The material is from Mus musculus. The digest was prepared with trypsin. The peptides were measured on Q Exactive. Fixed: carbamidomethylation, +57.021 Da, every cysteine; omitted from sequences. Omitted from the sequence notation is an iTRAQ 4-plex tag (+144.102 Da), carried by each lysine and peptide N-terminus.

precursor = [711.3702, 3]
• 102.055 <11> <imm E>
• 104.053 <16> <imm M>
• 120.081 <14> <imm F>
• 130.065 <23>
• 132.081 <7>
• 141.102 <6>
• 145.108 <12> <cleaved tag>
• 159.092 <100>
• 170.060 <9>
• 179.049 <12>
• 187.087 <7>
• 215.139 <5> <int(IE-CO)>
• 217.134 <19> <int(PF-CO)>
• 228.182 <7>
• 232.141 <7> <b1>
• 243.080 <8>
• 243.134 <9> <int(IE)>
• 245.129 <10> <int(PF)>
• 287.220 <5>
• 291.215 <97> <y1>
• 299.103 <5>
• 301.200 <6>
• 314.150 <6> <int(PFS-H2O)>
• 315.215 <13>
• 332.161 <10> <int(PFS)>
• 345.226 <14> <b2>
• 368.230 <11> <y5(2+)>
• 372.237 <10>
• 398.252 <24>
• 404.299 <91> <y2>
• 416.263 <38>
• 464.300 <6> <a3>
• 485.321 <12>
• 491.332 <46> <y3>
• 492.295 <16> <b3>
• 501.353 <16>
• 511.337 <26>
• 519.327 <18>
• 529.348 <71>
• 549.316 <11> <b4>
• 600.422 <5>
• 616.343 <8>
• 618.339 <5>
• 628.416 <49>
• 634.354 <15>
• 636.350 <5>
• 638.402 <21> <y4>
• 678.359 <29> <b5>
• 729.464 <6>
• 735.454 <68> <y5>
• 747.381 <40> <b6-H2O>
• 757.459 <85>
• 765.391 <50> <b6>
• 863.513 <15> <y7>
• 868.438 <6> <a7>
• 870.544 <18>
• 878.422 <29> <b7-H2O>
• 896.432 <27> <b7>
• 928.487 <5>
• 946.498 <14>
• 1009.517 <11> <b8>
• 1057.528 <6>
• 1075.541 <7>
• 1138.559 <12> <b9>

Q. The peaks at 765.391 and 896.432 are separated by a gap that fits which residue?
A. Taking the difference yields 131.041, in agreement with methionine (M), residue mass 131.040.

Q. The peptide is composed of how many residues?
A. 17 residues.

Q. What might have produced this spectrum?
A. SIFGESMIEMGAPFSLK (99%)

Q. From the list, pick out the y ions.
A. y1, y2, y3, y4, y5 and y7.